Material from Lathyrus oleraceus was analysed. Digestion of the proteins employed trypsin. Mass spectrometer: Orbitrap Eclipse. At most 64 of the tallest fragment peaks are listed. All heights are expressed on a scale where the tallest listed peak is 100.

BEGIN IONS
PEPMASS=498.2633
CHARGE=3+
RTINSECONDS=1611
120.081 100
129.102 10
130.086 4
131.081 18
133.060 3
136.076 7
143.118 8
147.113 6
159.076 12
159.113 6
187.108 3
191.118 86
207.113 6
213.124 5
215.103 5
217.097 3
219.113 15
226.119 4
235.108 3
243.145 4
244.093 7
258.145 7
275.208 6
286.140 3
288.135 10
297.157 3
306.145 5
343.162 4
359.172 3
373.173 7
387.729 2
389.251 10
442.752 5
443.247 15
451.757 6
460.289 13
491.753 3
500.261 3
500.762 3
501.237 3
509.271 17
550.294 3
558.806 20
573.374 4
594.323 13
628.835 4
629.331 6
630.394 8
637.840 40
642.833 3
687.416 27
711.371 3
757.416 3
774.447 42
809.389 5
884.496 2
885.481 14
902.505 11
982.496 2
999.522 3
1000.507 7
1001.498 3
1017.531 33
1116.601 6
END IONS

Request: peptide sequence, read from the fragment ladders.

Since the precursor at m/z 498.2633 has charge 3+, its neutral mass is 1491.768 Da.

y series from the C-terminal end, starting value H2O + H+ (19.018):
y1 147.113: +128.095 = K
y2 275.208: +128.095 = K
y3 389.251: +114.043 = N
y4 460.289: +71.038 = A
y5 573.374: +113.085 = L/I
y6 630.394: +57.020 = G
y7 687.416: +57.022 = G
y8 774.447: +87.031 = S
y9 902.505: +128.058 = Q
y10 1017.531: +115.026 = D
y11 1116.601: +99.070 = V
Whole peptide (MH+) minus the last y ion: 376.17 = a stretch of undetermined residues

b series (read from the N-terminus; start 1.007, a proton):
b2 219.113: +218.106 = a gap that may be A + F (this step gives no order)
b3 306.145: +87.032 = S

Across the two ladders, b 306.145 to the complement of y 1116.601: 71.04 = A

Sequence with mass gaps: [218.106]SAVDQSGGLANKK. Any L could be I.

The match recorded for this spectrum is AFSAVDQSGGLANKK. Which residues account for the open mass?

AF accounts for the 218.106 gap (calc. 218.106).
The peptide's calculated mass is 1491.768 Da.

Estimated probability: 99%
Fragment ions:
* 147.113 = y1 +K
* 275.208 = y2 +K
* 389.251 = y3 +N
* 460.289 = y4 +A
* 573.374 = y5 +L
* 630.394 = y6 +G
* 687.416 = y7 +G
* 774.447 = y8 +S
* 387.729 = y8²⁺
* 902.505 = y9 +Q
* 451.757 = y9²⁺
* 1017.531 = y10 +D
* 509.271 = y10²⁺
* 1116.601 = y11 +V
* 558.806 = y11²⁺
* 594.323 = y12²⁺ +A
* 637.840 = y13²⁺ +S
* 711.371 = y14²⁺ +F
* 219.113 = b2 +AF
* 306.145 = b3 +S
* 129.102 = y1-H2O
* 130.086 = y1-NH3
* 757.416 = y8-NH3
* 884.496 = y9-H2O
* 885.481 = y9-NH3
* 442.752 = y9-H2O²⁺
* 443.247 = y9-NH3²⁺
* 999.522 = y10-H2O
* 1000.507 = y10-NH3
* 500.261 = y10-H2O²⁺
* 500.762 = y10-NH3²⁺
* 550.294 = y11-NH3²⁺
* 628.835 = y13-H2O²⁺
* 629.331 = y13-NH3²⁺
* 288.135 = b3-H2O
* 359.172 = b4-H2O
* 191.118 = a2
* 131.081 = int SA-CO
* 159.076 = int SA
* 187.108 = int VD-CO
* 207.113 = int FS-CO
* 215.103 = int VD
* 217.097 = int FS-H2O
* 235.108 = int FS
* 243.145 = int NK
* 244.093 = int DQ
* 258.145 = int SAV
* 286.140 = int AVD
* 343.162 = int VDQ
* 373.173 = int SAVD
* 120.081 = immonium F